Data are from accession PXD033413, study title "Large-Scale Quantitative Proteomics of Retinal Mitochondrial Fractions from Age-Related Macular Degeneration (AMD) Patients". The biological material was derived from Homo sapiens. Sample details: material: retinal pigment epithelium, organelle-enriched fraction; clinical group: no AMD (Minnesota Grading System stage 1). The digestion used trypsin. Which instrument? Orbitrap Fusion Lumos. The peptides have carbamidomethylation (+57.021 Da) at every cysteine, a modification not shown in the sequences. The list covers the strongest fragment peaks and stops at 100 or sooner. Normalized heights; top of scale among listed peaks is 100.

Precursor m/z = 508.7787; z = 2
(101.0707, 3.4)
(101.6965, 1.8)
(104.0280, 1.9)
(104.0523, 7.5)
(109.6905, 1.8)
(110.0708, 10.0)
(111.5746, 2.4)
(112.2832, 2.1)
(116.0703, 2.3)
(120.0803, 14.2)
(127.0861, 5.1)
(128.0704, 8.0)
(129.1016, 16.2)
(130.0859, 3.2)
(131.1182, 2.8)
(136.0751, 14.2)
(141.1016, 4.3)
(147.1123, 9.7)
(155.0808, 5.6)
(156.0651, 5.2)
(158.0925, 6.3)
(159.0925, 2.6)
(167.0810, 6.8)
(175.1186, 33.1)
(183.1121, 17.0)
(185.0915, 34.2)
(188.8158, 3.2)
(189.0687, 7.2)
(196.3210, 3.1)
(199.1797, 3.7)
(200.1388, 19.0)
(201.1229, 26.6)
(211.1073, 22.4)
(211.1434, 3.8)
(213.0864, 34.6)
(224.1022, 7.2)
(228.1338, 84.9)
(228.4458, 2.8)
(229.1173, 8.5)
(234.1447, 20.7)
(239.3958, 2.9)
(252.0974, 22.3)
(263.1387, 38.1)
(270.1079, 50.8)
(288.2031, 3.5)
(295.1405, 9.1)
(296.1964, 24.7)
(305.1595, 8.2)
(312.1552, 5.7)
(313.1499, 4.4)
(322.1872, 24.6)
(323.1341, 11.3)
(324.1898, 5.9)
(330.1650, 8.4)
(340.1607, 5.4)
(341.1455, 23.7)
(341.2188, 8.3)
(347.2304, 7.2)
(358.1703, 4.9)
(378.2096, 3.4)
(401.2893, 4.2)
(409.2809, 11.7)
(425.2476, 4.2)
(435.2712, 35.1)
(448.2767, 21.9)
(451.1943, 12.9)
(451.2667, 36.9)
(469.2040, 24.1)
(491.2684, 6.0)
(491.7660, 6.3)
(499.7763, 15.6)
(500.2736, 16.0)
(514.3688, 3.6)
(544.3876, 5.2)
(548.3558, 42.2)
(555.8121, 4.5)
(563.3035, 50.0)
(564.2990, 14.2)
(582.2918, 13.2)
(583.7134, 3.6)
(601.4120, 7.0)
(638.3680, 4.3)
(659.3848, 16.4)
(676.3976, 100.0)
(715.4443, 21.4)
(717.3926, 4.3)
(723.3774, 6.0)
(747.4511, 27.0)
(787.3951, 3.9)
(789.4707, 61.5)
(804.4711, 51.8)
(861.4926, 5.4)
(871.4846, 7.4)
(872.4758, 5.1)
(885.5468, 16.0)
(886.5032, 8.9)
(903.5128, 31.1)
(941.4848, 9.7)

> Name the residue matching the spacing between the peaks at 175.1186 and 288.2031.
The gap amounts to 113.0845; the matching residue is leucine or isoleucine (L/I) at residue mass 113.0841.

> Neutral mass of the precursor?
1015.543 Da. Working: subtract the proton mass 1.00728 from the m/z, then multiply by 2.

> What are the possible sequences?
DPGAQFLIR [99%]

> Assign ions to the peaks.
m/z 101.0707: Imm-Q
m/z 120.0803: Imm-F
m/z 158.0925: y1-NH3
m/z 175.1186: y1
m/z 185.0915: a2
m/z 213.0864: b2
m/z 252.0974: b3-H2O
m/z 270.1079: b3
m/z 288.2031: y2
m/z 313.1499: a4
m/z 323.1341: b4-H2O
m/z 341.1455: b4
m/z 401.2893: y3
m/z 451.1943: b5-H2O
m/z 451.2667: y8^2+
m/z 469.2040: b5
m/z 499.7763: prec-H2O^2+
m/z 500.2736: prec-H2O^2+ isotope
m/z 548.3558: y4
m/z 659.3848: y5-NH3
m/z 747.4511: y6
m/z 804.4711: y7

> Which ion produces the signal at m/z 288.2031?
The peak at m/z 288.2031 is the ion y2, which here means the last 2 residues (IR), charge 1+.

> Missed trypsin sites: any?
No missed sites.